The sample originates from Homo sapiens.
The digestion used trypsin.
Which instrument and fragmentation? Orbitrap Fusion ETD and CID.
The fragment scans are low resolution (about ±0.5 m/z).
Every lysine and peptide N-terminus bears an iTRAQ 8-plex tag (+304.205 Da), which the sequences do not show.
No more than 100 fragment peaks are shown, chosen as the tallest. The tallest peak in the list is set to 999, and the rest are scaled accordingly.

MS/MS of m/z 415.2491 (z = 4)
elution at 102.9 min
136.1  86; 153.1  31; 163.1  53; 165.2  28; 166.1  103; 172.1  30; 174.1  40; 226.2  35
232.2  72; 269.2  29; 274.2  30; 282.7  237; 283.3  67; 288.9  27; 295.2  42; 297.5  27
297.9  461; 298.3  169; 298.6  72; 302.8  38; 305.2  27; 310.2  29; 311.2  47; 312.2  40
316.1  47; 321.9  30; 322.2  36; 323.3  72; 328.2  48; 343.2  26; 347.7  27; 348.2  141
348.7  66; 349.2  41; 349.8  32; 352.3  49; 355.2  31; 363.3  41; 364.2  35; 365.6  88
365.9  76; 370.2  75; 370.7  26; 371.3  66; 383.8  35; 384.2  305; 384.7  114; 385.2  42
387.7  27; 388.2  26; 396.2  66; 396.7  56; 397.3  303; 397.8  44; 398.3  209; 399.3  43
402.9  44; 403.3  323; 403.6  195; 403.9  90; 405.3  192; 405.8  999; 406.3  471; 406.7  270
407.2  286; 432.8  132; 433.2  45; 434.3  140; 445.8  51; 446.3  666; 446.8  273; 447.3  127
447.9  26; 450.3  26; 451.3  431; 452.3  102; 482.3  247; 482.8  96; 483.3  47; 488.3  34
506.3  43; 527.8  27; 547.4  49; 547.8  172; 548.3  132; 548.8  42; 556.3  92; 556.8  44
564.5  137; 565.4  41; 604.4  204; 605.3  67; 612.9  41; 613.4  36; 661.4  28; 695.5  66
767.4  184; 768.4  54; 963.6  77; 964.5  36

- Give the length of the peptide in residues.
  9 residues long.

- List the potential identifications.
  1. EIGYPVMIK	99%

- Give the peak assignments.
    446.3 y5^2
  406.3 a1
  451.3 y1
  384.2 b4^2
  397.3 y4^2
  482.3 b6^2
  282.7 y2^2
  604.4 b3 or b8^2
  767.4 b4
  348.2 y3^2
  434.3 b1
  564.5 y2
  432.8 b5^2
  452.3 y1 iso1
  556.3 y7^2
  136.1 imm Y
  963.6 b6
  695.5 y3
  768.4 b4 iso1
  612.9 y8^2
  565.4 y2 iso1
  964.5 b6 iso1
  527.8 y6^2